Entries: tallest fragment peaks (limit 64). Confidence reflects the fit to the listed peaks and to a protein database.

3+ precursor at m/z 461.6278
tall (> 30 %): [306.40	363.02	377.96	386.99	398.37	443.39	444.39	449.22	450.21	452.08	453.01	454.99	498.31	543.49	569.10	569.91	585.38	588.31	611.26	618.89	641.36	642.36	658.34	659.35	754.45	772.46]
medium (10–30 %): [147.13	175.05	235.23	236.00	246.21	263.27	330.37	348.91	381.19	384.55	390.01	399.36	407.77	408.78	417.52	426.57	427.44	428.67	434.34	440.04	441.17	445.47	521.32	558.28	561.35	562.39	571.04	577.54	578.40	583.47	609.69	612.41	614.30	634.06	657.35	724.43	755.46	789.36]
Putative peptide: KQQILLATQLVK
Reliability: very high
Mods: none
Elemental formula: C63H115N17O17
Calculated monoisotopic mass: 1381.8657 Da
Mass error: -3.0 ppm
Backbone bonds with an ion: 7 of 11
Protein's organism: Bemisia tabaci
Residues the ladder does not order: K1-I4, Q9-L10
Interpreted peaks: 147.13 [y_1], 246.21 [y_2], 588.31 [y_5], 659.35 [y_6], 330.37 [y_6(2+)], 772.46 [y_7], 386.99 [y_7(2+)], 443.39 [y_8(2+)], 498.31 [b_4], 611.26 [b_5], 306.40 [b_5(2+)], 724.43 [b_6], 363.02 [b_6(2+)], 398.37 [b_7(2+)], 449.22 [b_8(2+)], 618.89 [b_11(2+)], 612.41 [b_5 isotope]

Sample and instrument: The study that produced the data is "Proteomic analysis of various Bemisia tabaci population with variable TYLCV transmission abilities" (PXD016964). The material is from Bemisia tabaci. Digestion: trypsin. Instrument for these spectra: LTQ Orbitrap Velos. The fragment scans are low resolution (about ±0.5 m/z).